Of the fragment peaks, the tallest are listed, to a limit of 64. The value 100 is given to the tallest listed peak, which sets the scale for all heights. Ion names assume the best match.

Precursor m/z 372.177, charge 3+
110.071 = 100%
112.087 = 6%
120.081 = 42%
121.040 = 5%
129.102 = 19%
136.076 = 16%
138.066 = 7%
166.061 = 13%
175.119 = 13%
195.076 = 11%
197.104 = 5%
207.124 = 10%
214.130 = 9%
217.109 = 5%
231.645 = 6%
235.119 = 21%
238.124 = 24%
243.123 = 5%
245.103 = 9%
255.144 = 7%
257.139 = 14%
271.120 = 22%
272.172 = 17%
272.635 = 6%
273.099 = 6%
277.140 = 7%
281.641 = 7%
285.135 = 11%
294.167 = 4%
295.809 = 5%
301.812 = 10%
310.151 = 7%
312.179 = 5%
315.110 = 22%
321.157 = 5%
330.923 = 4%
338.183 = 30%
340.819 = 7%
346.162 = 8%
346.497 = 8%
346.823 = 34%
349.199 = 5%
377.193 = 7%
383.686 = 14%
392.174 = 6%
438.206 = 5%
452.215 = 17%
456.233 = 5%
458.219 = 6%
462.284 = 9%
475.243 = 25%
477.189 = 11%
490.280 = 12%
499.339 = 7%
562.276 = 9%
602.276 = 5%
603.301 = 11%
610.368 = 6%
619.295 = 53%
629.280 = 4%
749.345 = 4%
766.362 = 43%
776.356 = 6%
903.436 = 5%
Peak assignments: y2 +RY = 338.18, y3 +H = 475.24, y3(2+) = 238.12, y4 +S = 562.28, y4(2+) = 281.64, y5 +G = 619.30, y5(2+) = 310.15, y6 +F = 766.36, y6(2+) = 383.69, y7(2+) +H = 452.22, y7(3+) = 301.81, y2-NH3 = 321.16, y3-NH3 = 458.22, y4-H2O(2+) = 272.64, y5-NH3 = 602.28, y6-NH3 = 749.35, b2-NH3 = 195.08, internal-PH-CO = 207.12, internal-PH = 235.12, internal-HF-CO = 257.14, internal-HF = 285.14, internal-HR = 294.17, imm. H = 110.07, imm. R-NH3 = 112.09, imm. F = 120.08, imm. Y = 136.08
Peptide call: NPHFGSHRY
Est. probability: 0.99
Mods: none | Calculated monoisotopic mass: 1113.5104 Da | Matched intensity: 59% | Bonds covered: 6 of 8 | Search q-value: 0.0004 | Protein's organism: Homo sapiens | Precursor neutral mass: 1113.509 Da

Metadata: Organism: Homo sapiens. Conditions of this sample: material: peripheral blood mononuclear cells; clinical group: acute myeloid leukemia; extract: HLA-bound peptides (immunoprecipitation). These peptides were analyzed without prior protease digestion. Tandem mass spectra were obtained by HCD.